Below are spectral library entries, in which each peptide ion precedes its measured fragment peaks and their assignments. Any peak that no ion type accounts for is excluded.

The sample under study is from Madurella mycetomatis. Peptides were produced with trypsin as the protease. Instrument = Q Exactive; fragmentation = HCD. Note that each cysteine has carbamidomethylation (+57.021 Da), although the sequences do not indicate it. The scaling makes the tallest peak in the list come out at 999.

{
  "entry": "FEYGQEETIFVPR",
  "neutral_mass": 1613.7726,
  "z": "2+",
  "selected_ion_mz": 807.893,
  "mz_array": [158.093, 175.119, 213.087, 215.138, 221.092, 231.096, 249.123, 255.145, 258.108, 272.172, 277.118, 315.130, 326.171, 344.181, 349.150, 362.208, 371.240, 478.196, 518.309, 550.791, 631.393, 732.440, 843.467, 861.483, 972.520, 990.525, 1101.561, 1118.584, 1158.585, 1175.605, 1338.671, 1449.714],
  "intensity_array": [79, 298, 107, 92, 131, 227, 914, 319, 75, 999, 714, 92, 121, 324, 182, 64, 307, 62, 522, 56, 288, 579, 96, 652, 120, 708, 131, 174, 122, 886, 495, 51],
  "ion": ["y1-NH3", "y1", "int ET-H2O", "int TI", "int YG", "int ET", "a2", "y2-NH3", "int QE", "y2", "b2", "int GQE", "int ETI-H2O", "int ETI", "int YGQ", "int TIF", "y3", "int EYGQ", "y4", "y9-H2O++", "y5", "y6", "y7-H2O", "y7", "y8-H2O", "y8", "y9-NH3", "y9", "y10-NH3", "y10", "y11", "y12-H2O"]
}
Match probability: 99%